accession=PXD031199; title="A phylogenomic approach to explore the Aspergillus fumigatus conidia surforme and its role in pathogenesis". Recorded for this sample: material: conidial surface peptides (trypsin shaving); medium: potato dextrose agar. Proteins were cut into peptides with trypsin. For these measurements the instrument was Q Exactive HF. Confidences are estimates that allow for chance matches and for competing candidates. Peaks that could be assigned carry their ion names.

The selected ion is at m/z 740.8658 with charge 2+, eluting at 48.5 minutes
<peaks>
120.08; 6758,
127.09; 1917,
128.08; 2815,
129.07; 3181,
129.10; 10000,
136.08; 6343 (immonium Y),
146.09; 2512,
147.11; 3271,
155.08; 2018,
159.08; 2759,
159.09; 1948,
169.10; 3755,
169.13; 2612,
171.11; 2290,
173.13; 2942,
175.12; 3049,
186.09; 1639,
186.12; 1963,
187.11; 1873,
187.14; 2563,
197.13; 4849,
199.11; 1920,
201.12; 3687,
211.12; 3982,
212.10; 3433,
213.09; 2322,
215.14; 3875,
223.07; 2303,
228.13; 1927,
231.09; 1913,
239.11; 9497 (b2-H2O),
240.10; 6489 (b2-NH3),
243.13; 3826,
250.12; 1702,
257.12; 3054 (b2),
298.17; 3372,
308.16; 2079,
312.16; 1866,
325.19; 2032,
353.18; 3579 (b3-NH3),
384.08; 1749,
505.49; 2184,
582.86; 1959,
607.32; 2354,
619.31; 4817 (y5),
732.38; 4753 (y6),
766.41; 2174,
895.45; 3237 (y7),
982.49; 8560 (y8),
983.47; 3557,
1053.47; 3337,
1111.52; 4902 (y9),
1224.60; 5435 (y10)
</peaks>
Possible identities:
1. QQLESYISRVEE (confidence 99%)
Modified residues: none; Monoisotopic mass: 1479.7205 Da; Explained intensity: 33%; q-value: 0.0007; Observed mass: 1479.717 Da; Peptide ends: one end was not made by the enzyme